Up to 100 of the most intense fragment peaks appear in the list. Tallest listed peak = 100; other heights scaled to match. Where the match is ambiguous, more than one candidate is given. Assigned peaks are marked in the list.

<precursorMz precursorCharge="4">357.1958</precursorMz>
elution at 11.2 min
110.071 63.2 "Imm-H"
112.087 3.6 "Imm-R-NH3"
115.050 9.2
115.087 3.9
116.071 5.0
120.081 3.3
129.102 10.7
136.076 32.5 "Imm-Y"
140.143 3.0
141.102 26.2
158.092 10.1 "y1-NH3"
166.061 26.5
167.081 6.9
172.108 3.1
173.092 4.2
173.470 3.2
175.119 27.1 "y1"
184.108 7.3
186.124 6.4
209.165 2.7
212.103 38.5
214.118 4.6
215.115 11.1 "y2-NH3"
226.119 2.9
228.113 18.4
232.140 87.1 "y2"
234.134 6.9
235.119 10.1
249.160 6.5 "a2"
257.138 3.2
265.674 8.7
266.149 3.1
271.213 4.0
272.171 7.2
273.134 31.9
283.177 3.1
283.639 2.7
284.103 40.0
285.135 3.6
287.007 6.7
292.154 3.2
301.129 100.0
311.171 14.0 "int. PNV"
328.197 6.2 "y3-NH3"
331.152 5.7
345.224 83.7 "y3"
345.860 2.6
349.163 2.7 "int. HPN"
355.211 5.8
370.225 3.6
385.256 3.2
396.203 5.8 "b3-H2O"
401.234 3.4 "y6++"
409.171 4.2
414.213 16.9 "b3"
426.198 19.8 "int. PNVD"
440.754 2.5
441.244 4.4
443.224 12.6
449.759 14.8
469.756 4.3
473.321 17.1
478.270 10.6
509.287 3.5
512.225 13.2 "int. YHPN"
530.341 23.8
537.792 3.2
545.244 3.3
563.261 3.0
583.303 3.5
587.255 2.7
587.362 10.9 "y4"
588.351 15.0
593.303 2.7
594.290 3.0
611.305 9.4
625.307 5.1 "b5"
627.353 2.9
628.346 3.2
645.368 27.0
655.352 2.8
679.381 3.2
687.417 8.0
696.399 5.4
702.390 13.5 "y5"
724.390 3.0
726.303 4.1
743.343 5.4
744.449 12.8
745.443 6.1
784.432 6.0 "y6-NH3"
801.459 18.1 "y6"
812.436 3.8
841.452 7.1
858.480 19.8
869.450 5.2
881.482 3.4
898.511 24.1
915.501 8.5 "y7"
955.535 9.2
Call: IYHPNVDK(gg)LGR, very high
Modifications: a diglycine remnant of ubiquitin on K8
Formula: C63H100N20O18
Calculated mass: 1424.7524 Da
Mass error: +1.2 ppm
Matched intensity: 39%
Protein: Ubiquitin-conjugating enzyme E2 N (Ube2n, P61089)
Position in protein: 75-85
Species: Mus musculus
Observed mass: 1424.754 Da

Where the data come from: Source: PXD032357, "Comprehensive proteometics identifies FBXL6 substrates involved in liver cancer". The sample was taken from Mus musculus. The proteins had been digested by trypsin. Run on Orbitrap Fusion, fragmented with HCD.